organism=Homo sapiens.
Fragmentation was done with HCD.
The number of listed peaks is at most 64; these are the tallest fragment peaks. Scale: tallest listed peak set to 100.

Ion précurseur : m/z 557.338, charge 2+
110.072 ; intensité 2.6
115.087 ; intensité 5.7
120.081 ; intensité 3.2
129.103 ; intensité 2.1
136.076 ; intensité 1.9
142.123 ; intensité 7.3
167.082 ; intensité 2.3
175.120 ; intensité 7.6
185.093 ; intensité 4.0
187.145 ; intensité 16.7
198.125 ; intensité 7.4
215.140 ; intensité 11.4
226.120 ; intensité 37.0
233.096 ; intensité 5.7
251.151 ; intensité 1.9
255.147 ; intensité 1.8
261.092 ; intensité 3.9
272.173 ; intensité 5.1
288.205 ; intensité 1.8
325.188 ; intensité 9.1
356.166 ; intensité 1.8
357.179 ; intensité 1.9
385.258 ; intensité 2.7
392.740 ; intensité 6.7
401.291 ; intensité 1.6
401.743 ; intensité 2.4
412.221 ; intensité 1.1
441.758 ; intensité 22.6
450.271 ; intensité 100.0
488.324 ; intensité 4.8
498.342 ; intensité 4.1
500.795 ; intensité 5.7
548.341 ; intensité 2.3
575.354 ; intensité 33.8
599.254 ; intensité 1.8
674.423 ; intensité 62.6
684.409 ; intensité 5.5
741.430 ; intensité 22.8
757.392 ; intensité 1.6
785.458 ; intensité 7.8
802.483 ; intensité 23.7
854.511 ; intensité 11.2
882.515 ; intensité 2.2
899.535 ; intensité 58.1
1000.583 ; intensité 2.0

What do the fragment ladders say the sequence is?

The precursor is at m/z 557.338, its charge is 2+, and its neutral mass is 1112.661 Da.

y series read C-terminus first; origin at water plus a proton (19.018):
y1 175.120: +156.102 = R
y2 288.205: +113.085 = L/I
y3 401.291: +113.086 = L/I
y4 488.324: +87.033 = S
y5 575.354: +87.030 = S
y6 674.423: +99.069 = V
y7 802.483: +128.060 = Q
y8 899.535: +97.052 = P
y9 1000.583: +101.048 = T
End of the y ladder to MH+: 113.09 = L/I

The matched peptide reads ITPQVSSLLR and has a calculated mass of 1112.655 Da. These steps cannot tell L from I.

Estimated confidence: confident
What each peak is: 175.120 y1; 288.205 y2; 401.291 y3; 488.324 y4; 575.354 y5; 674.423 y6; 802.483 y7; 401.743 y7++; 899.535 y8; 450.271 y8++; 1000.583 y9; 500.795 y9++; 215.140 b2; 785.458 y7-NH3; 392.740 y7-H2O++; 882.515 y8-NH3; 441.758 y8-NH3++; 187.145 a2; 198.125 int(PQ-CO); 226.120 int(PQ); 325.188 int(PQV); 412.221 int(PQVS)